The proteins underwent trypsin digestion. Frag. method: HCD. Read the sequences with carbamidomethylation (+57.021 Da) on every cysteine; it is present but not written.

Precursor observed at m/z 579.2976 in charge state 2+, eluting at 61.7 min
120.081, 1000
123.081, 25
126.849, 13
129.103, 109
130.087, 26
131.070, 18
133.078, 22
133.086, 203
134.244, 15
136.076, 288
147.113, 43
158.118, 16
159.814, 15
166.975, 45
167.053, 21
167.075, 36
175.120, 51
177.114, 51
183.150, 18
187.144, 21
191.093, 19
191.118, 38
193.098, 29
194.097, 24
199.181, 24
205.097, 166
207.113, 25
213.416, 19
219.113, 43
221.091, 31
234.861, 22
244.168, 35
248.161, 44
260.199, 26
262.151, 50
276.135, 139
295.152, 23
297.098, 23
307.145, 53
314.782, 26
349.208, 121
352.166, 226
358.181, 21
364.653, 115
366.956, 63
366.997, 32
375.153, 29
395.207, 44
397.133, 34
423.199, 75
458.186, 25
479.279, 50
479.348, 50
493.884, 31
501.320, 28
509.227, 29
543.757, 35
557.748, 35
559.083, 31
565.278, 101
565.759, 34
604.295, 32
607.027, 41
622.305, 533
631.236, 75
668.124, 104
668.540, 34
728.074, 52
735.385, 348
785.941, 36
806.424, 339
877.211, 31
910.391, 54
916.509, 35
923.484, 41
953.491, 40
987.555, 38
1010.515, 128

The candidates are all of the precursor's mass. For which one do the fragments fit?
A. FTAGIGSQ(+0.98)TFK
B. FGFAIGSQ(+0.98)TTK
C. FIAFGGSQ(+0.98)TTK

Option B. Counting the matched b and y ions gives 2 for A, 12 for B and 6 for C.

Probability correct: 0.99
Fragment matches: 120.08 imm(F); 622.31 y6; 735.39 y7; 806.42 y8; 352.17 b3; 205.10 b2; 276.14 internal GFA; 1010.52 y10; 349.21 y3; 129.10 y1-H2O; 565.28 y5; 423.20 b4; 248.16 y2; 395.21 y8-NH3(2+); 219.11 internal FA; 147.11 y1; 953.49 y9; 191.12 internal FA-CO; 604.30 y6-H2O; 375.15 internal GSQ(+0.98)T; 130.09 y1-NH3